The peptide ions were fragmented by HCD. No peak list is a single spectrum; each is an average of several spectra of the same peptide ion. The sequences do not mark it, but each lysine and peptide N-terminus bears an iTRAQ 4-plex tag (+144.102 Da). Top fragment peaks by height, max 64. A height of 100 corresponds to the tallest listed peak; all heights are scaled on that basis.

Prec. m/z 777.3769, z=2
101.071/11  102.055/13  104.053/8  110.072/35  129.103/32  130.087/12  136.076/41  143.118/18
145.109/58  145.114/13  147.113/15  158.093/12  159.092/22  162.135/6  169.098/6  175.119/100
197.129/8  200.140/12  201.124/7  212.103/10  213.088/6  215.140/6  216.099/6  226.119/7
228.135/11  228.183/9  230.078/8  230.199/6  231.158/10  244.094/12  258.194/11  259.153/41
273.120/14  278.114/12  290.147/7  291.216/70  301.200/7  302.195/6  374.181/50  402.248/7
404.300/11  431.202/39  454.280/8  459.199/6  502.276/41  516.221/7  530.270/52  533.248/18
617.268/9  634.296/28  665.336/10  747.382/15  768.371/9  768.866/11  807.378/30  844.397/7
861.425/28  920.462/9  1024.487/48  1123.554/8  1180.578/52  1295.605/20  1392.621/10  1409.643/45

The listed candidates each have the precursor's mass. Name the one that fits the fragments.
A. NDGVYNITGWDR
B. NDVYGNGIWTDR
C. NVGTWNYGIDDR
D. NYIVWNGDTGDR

The answer is A. Totals of matched b and y ions: 16 for A, 10 for B, 4 for C and 4 for D.

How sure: 0.99
Annotated peaks: 175.119 y(1)+, 290.147 y(2)+, 533.248 y(4)+, 634.296 y(5)+, 747.382 y(6)+, 861.425 y(7)+, 1024.487 y(8)+, 1123.554 y(9)+, 1180.578 y(10)+, 1295.605 y(11)+, 259.153 b(1)+, 374.181 b(2)+, 431.202 b(3)+, 530.270 b(4)+, 807.378 b(6)+, 920.462 b(7)+, 158.093 y(1)-NH3+, 273.120 y(2)-NH3+, 459.199 y(3)-NH3+, 516.221 y(4)-NH3+, 617.268 y(5)-NH3+, 844.397 y(7)-NH3+, 231.158 a(1)+, 502.276 a(4)+, 768.371 precursor-H2O++, 768.866 precursor-NH3++, 197.129 internal IT-H2O, 200.140 internal NI-CO, 215.140 internal IT, 228.135 internal NI, 278.114 internal YN, 136.076 Imm-Y, 159.092 Imm-W, 145.109 cleaved tag